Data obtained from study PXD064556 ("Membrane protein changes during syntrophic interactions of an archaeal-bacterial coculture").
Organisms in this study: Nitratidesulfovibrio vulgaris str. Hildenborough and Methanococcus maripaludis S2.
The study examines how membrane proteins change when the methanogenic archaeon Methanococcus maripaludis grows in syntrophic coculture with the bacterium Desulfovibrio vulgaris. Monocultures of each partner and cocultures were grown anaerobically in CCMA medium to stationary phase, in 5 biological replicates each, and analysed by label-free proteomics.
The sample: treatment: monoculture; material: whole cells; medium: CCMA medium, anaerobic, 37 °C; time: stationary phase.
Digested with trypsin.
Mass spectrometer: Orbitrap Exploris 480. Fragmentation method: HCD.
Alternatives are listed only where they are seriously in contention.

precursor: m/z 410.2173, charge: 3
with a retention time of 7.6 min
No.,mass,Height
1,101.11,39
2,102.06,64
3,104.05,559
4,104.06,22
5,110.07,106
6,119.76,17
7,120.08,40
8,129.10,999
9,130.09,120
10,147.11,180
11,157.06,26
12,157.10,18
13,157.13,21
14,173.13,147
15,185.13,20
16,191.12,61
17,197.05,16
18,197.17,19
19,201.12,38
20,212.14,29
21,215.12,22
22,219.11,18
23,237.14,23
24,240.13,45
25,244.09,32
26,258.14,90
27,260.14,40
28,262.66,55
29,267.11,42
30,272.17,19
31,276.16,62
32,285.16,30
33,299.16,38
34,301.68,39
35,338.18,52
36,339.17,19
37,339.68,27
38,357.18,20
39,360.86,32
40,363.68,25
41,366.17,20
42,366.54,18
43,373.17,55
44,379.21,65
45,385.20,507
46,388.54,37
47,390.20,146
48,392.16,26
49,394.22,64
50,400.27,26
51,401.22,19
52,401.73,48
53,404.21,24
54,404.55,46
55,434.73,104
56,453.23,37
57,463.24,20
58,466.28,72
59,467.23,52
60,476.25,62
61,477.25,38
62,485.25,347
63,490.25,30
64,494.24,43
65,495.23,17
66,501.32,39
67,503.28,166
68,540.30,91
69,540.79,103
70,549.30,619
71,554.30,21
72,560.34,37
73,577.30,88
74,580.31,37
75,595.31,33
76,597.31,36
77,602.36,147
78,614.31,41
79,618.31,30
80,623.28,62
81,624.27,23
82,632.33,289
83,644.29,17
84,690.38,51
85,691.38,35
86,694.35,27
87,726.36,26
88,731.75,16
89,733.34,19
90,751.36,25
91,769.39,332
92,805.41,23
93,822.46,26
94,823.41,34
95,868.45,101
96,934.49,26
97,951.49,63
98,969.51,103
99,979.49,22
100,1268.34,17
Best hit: MKTVHEINEK
Reliability: almost certain
PTMs: none; Chemical formula: C52H89N15O17S; Theoretical neutral mass: 1227.6282 Da; Precursor error: +1.6 ppm; Backbone bonds with an ion: 9 of 9; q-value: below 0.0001; From protein: CBS domain-containing protein (MMP1359, Q6LXJ1); Neutral mass: 1227.630 Da; Order taken from the database: none
Identified fragments:
101.11 → immonium K
102.06 → immonium E
104.05 → immonium M
110.07 → immonium H
129.10 → y1-H2O+
130.09 → y1-NH3+
147.11 → y1+
173.13 → internal TV-CO
201.12 → internal TV
237.14 → internal VH
244.09 → internal NE
258.14 → y2-H2O+
260.14 → b2+
267.11 → internal HE
276.16 → y2+
299.16 → b5++
338.18 → internal TVH
339.17 → internal EIN-H2O
357.18 → internal EIN
363.68 → b6++
366.54 → y9+++
373.17 → y3-NH3+
385.20 → y6++
390.20 → y3+
404.21 → prec-H2O+++
434.73 → y7++
467.23 → internal TVHE
476.25 → y8-H2O++
477.25 → b8++
485.25 → y8++
503.28 → y4+
540.30 → y9-H2O++
540.79 → y9-NH3++
549.30 → y9++
597.31 → b5+
614.31 → y5-H2O+
632.33 → y5+
726.36 → b6+
769.39 → y6+
868.45 → y7+
951.49 → y8-H2O+
969.51 → y8+